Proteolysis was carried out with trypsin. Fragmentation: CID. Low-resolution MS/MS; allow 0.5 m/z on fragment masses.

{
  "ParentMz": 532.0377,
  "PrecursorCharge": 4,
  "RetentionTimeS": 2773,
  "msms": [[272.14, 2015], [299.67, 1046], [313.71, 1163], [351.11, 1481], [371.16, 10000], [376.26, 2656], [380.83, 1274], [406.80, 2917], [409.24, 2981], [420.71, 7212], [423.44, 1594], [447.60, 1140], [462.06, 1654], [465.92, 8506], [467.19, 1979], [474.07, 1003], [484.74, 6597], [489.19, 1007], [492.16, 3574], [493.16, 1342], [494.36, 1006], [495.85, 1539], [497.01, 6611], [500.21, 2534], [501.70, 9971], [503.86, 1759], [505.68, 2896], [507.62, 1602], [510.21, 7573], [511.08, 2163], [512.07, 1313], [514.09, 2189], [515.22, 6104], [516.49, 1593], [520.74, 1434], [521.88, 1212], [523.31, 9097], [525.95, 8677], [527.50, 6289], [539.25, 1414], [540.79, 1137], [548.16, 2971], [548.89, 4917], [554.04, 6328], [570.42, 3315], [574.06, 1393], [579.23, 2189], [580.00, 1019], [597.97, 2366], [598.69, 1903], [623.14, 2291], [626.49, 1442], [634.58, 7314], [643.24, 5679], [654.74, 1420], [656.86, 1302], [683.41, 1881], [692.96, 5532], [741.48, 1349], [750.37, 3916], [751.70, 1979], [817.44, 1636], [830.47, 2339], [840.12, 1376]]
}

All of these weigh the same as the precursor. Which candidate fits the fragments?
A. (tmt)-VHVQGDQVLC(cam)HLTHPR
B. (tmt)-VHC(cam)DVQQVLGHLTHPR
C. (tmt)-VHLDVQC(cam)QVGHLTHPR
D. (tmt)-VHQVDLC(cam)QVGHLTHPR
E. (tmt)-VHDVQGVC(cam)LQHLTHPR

B, sequence (tmt)-VHC(cam)DVQQVLGHLTHPR. Matched b and y ions by option: 17 for A, 30 for B, 17 for C, 17 for D and 14 for E.

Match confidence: very strong, 99%
Matched peaks:
y(2) 272.14
b(3)++ 313.71
b(4)++ 371.16
y(3) 409.24
b(5)++ 420.71
y(8)++ 465.92
b(6)++ 484.74
b(11)+++ 501.70
y(4) 510.21
y(4) M+1 511.08
y(9)++ 515.22
prec-H2O++++ 527.50
b(7)++ 548.89
y(14)+++ 554.04
y(10)++ 579.23
y(5) 623.14
y(11)++ 643.24
b(9)++ 654.74
b(10)++ 683.41
y(12)++ 692.96
b(4) or y(13)-H2O++ 741.48
y(13)++ 750.37
y(7) 817.44
y(14)++ 830.47